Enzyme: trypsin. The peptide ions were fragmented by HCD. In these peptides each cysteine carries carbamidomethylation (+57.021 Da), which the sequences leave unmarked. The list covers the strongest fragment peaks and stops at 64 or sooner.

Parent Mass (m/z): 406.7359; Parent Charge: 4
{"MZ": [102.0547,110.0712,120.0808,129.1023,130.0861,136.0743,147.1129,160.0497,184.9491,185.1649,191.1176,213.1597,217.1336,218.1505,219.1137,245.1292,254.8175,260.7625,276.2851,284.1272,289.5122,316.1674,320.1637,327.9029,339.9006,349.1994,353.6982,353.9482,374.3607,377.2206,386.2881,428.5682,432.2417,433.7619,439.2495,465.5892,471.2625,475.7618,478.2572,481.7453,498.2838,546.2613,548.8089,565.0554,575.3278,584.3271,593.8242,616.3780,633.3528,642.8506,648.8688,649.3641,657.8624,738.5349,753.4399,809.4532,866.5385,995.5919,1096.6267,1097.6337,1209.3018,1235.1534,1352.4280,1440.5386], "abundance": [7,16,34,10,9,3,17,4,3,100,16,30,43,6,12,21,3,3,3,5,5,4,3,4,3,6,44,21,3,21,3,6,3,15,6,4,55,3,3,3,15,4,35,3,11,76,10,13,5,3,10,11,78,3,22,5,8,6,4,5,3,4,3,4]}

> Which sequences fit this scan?
* LVPFATELHERLAK: 99%

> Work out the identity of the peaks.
{"immonium E": 102.0547, "immonium H": 110.0712, "immonium F": 120.0808, "y1-H2O": 129.1023, "y1-NH3": 130.0861, "y1": 147.1129, "a2": 185.1649, "int FA-CO": 191.1176, "b2": 213.1597, "int PF-CO": 217.1336, "y2": 218.1505, "int FA": 219.1137, "int PF": 245.1292, "y7^3": 289.5122, "int PFA": 316.1674, "y12^4": 353.6982, "y12^4 iso1": 353.9482, "y6^2": 377.2206, "y7^2": 433.7619, "y12^3": 471.2625, "y8^2": 498.2838, "y9^2": 548.8089, "y10-H2O^2": 575.3278, "y10^2": 584.3271, "y5": 616.3780, "y11^2": 657.8624, "y6": 753.4399}